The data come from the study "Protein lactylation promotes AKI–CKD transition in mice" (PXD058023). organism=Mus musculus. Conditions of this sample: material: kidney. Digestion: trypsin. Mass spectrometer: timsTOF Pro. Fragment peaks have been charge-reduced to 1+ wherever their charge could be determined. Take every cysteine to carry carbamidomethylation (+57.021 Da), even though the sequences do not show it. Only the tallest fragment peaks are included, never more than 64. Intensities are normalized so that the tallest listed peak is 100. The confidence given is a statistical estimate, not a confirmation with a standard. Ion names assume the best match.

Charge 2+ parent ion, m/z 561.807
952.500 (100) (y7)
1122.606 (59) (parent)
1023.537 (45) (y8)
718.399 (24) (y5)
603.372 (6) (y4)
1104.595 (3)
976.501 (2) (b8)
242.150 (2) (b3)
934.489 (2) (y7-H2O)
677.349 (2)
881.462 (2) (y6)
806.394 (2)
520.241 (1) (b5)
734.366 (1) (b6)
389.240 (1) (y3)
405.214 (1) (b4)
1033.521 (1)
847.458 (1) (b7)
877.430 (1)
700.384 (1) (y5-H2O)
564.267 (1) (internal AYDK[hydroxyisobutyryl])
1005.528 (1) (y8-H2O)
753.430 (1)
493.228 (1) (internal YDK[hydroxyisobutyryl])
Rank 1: VAAYDK[hydroxyisobutyryl]LEK - 90%
Elemental formula: C51H83N11O17
Theoretical neutral mass: 1121.5968 Da
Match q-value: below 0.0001
Protein match: Myosin-9 (Myh9, Q8VDD5)
Taxon: Mus musculus
Precursor neutral mass: 1121.599 Da
Residues whose order the peaks leave open: none